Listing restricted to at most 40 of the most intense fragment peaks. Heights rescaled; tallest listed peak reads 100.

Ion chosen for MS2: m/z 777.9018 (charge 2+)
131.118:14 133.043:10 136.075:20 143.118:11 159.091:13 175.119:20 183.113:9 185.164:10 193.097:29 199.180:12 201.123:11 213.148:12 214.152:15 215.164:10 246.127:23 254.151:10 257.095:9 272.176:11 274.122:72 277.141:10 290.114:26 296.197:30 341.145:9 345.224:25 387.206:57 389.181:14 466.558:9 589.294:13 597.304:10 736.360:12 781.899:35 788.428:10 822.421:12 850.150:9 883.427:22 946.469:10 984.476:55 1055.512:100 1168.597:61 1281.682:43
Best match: LC[+57.0215]LIATFFEDGLR
Estimated probability: 0.99
PTMs: carbamidomethylation on C2
Chemical formula: C71H111N17O20S
Monoisotopic mass: 1553.7912 Da
Precursor mass error: -1.4 ppm
Explained intensity: 58%
Bond coverage: 9 of 12
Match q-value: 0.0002
Protein: Surfeit locus protein 4 homolog (Surf4, O18405)
Observed mass: 1553.789 Da
Residues the ladder does not order: L1-C2, E9-D10, G11-L12
Fragment annotation:
1055.512,y9
274.122,b2
1168.597,y10
387.206,b3
984.476,y8
1281.682,y11
345.224,y3
246.127,a2
883.427,y7
175.119,y1
589.294,y5
736.360,y6
133.043,C(cam) immonium

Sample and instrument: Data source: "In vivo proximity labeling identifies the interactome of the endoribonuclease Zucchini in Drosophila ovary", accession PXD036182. The sample was obtained from Drosophila melanogaster. Recorded for this sample: material: ovary; extract: streptavidin-enriched biotinylated peptides. The digest was prepared with trypsin. For these measurements the instrument was Orbitrap Eclipse and fragmentation was done by HCD.